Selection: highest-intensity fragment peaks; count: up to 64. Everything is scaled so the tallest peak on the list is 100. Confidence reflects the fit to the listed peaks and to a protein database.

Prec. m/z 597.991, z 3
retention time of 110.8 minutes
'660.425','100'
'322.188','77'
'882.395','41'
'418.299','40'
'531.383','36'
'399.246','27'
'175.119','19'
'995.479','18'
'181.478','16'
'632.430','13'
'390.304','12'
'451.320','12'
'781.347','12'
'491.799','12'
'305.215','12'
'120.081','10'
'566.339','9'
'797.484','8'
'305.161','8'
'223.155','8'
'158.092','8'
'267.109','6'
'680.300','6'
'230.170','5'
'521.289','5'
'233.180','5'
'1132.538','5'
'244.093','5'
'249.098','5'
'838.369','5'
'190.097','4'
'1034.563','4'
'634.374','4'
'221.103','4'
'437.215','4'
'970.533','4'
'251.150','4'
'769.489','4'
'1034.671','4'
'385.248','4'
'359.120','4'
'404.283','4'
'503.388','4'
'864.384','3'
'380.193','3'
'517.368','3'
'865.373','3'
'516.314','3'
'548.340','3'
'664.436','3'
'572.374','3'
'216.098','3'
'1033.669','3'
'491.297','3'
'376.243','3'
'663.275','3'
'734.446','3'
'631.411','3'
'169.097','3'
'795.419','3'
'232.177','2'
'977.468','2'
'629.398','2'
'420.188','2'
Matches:
1. [TMTpro]-LLEHITTNEDFR | confident, 99%
Modifications: a TMTpro tag on the N-terminus
Formula: C73[13C]7H127N19[15N]2O25
Monoisotopic mass: 1790.9488 Da
Share of listed intensity explained: 79%
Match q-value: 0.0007
Neutral mass: 1790.951 Da
Peptide ends: one end was not made by the enzyme
What each peak is:
ion	m/z
immonium F	120.081
y(1)-NH3	158.092
y(1)	175.119
TN internal	216.098
HI-CO internal	223.155
NE internal	244.093
EH-H2O internal	249.098
HI internal	251.150
EH internal	267.109
y(2)-NH3	305.161
tag ion	305.215
y(2)	322.188
NED internal	359.120
LEH internal	380.193
a(1)	390.304
b(4)^2+	399.246
b(1)	418.299
y(3)-NH3	420.188
y(3)	437.215
a(2)	503.388
b(2)	531.383
a(3)	632.430
b(3)	660.425
y(5)-NH3	663.275
y(5)	680.300
a(4)	769.489
y(6)	781.347
b(4)	797.484
y(7)-H2O	864.384
y(7)-NH3	865.373
y(7)	882.395
y(8)-H2O	977.468
y(8)	995.479
y(9)	1132.538

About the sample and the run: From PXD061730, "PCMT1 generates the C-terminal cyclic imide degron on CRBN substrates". Organisms in this study: Homo sapiens and Mus musculus. Sample conditions: run type: fraction series; material: hippocampus; tmt channels: wild type and Crbn knockout mice (4 each); fraction: 7. Digestion enzyme: trypsin. Instrument and fragmentation method: Orbitrap Eclipse, HCD.